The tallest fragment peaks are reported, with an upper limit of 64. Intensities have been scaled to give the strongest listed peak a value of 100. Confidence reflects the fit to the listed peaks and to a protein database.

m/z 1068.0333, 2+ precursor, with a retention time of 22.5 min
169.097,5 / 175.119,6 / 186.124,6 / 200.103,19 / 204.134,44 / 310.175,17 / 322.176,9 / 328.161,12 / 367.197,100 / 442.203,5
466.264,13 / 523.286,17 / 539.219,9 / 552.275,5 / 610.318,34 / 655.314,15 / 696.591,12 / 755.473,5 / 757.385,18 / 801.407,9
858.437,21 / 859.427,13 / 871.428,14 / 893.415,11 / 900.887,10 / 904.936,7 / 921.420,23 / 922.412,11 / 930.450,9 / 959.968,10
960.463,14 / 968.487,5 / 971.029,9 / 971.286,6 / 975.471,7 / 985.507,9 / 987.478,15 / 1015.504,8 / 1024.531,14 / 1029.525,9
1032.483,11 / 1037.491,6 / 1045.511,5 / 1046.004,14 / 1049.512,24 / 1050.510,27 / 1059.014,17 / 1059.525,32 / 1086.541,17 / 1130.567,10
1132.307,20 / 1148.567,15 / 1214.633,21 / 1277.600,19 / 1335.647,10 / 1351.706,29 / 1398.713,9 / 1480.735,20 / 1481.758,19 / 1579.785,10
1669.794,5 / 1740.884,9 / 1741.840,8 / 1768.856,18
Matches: not identified
Observed mass: 2134.052 Da

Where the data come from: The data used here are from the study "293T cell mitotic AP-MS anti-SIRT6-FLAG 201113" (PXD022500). Sampled organism(s): Homo sapiens. Sample details: strain: HEK293T; material: cells; treatment: paclitaxel (mitotic arrest); time: mitosis; medium: DMEM with 10% fetal bovine serum; extract: anti-FLAG immunoprecipitation, in-gel digest. The proteins were cleaved with trypsin. Peptides were fragmented with HCD and the spectra were recorded on Q Exactive HF.